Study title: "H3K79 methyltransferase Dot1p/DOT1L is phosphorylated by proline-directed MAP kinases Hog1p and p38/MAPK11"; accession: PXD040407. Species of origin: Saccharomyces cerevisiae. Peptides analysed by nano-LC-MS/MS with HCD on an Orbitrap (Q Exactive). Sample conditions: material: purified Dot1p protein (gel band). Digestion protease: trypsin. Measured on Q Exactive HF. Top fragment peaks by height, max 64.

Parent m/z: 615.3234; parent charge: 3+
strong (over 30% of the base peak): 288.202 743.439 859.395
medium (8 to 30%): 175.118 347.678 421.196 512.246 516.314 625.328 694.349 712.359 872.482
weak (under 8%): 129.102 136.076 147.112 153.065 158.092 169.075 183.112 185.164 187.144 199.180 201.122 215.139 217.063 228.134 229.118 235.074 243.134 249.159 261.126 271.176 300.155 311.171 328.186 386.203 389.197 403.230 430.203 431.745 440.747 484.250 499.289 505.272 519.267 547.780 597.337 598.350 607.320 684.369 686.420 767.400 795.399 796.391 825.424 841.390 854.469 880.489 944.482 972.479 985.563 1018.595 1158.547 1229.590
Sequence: (+26.02)-ERAEISM(+15.99)LEGAVLDIR (85%)
Modified residues: an acetaldehyde adduct on the N-terminus and oxidation on M7; Monoisotopic mass: 1842.9509 Da; Error: -1.4 ppm; Protein: Glutathione S-transferase class-mu 26 kDa isozyme (P08515); Location: 88-103; Taxon: Schistosoma japonicum
Peak labels:
158.092 → y1-NH3+
175.118 → y1+
183.112 → int. IS-H2O
201.122 → int. IS
215.139 → int. EI-CO
217.063 → int. SM(+15.99)-H2O
228.134 → int. GAV
229.118 → int. LD
235.074 → int. SM(+15.99)
243.134 → int. EI
261.126 → int. M(+15.99)L
271.176 → y2-NH3+
288.202 → y2+
300.155 → int. LEG
328.186 → int. VLD
347.678 → b6-H2O++
386.203 → y3-NH3+
403.230 → y3+
421.196 → b7-H2O++
430.203 → b7++
484.250 → a4+
499.289 → y4-NH3+
512.246 → b4+
516.314 → y4+
597.337 → a5+
598.350 → y5-NH3+
607.320 → b5-H2O+
625.328 → b5+
684.369 → a6+
686.420 → y6+
694.349 → b6-H2O+
712.359 → b6+
743.439 → y7+
795.399 → b7-CH4SO+
841.390 → b7-H2O+
854.469 → y8-H2O+
859.395 → b7+
872.482 → y8+
944.482 → a8+
972.479 → b8+
985.563 → y9+
1158.547 → b10+
1229.590 → b11+